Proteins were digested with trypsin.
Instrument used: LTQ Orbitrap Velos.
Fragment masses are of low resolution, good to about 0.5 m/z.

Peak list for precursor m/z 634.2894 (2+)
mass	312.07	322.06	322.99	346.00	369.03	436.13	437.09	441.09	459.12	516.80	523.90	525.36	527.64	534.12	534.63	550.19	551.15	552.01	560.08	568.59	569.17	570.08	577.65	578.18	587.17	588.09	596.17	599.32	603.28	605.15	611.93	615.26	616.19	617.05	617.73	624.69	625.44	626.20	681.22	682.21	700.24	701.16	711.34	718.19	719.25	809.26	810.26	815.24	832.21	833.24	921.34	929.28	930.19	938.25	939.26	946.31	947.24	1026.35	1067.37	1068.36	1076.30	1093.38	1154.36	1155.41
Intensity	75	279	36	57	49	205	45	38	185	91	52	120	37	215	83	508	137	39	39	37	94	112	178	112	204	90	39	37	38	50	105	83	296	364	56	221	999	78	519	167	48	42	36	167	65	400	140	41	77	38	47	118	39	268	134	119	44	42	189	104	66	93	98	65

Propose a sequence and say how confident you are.
#1 ISEEQMNNFR, probability 0.99

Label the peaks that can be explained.
625.44: parent-H2O++, 681.22: y5, 550.19: y4, 809.26: y6, 322.06: y2, 938.25: y7, 534.12: y8++, 436.13: y3, 587.17: b5, 1067.37: y8, 459.12: b4, 577.65: y9++, 682.21: y5 M+1, 718.19: b6, 810.26: y6 M+1, 551.15: y4 M+1, 939.26: y7 M+1, 946.31: b8, 929.28: b8-NH3, 570.08: b5-NH3, 1068.36: y8 M+1, 1154.36: y9, 569.17: b5-H2O, 1093.38: b9, 588.09: b5 M+1, 832.21: b7, 312.07: b3-H2O, 1076.30: b9-NH3, 1155.41: y9 M+1, 719.25: b6 M+1, 700.24: b6-H2O, 921.34: y7-NH3, 437.09: y3 M+1, 947.24: b8 M+1, 815.24: b7-NH3, 930.19: b8-NH3 M+1, 833.24: b7 M+1, 441.09: b4-H2O

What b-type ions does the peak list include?
b4, b5, b6, b7, b8 and b9.